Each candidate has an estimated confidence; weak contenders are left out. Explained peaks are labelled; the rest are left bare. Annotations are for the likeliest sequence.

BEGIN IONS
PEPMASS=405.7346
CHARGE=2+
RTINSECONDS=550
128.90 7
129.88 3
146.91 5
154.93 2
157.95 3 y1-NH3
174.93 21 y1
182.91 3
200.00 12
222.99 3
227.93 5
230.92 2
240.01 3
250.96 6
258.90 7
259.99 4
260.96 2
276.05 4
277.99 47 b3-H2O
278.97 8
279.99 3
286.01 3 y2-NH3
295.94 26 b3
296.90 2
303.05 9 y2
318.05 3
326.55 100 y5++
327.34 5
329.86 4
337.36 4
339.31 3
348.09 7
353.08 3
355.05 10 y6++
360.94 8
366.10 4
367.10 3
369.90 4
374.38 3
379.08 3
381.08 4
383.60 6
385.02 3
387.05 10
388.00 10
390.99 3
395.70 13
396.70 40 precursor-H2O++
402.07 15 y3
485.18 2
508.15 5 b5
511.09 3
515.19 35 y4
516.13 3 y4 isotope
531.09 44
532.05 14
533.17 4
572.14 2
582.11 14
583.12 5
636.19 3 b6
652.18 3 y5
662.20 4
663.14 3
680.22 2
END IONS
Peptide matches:
* TGHLVQR (very strong)
Modifications: none
Theoretical neutral mass: 809.4508 Da
Precursor mass error: +4.8 ppm
Protein's organism: Escherichia coli
Neutral mass: 809.455 Da

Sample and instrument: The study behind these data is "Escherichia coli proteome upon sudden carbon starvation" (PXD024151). Taxonomy: Escherichia coli. Cells lysed in urea/SDS with bead beating, reduced, alkylated, S-trap trypsin digestion, C18 desalting; nano reversed-phase C18 LC, 150 min gradient, LTQ Orbitrap Elite data-dependent top-20 CID. The sample: material: cells. Protease for the digest: trypsin. Recorded with CID fragmentation (instrument: LTQ Orbitrap Elite). Expect fragment mass errors of up to 0.5 m/z.